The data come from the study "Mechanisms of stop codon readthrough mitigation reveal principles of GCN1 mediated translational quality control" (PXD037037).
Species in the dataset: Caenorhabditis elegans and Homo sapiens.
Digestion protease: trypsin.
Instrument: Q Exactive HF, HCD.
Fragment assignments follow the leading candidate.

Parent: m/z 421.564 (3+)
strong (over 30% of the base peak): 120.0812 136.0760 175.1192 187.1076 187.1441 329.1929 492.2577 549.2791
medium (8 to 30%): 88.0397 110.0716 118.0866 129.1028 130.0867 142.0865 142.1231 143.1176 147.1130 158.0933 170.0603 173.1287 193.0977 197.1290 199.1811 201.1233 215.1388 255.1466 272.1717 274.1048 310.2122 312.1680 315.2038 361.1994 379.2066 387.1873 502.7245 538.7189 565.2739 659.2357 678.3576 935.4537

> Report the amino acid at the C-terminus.
Arginine (R)

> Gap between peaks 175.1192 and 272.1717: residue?
For a gap of 97.0525, the match is proline (P), with residue mass 97.0528.

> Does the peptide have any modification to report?
Nope.

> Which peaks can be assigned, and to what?
136.0760 (Y immonium), 329.1929 (y3), 549.2791 (y5), 175.1192 (y1), 492.2577 (y4), 187.1441 (a2), 215.1388 (b2), 201.1233 (internal IS), 312.1680 (y3-NH3), 88.0397 (D immonium), 255.1466 (y2-NH3), 173.1287 (internal IS-CO), 310.2122 (b3-H2O), 272.1717 (y2), 274.1048 (internal SAD), 387.1873 (internal ISAD), 158.0933 (y1-NH3), 197.1290 (b2-H2O), 935.4537 (y9)

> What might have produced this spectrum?
- LTISADLGYGPR (confidence 99%)

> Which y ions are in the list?
y1, y2, y3, y4, y5 and y9.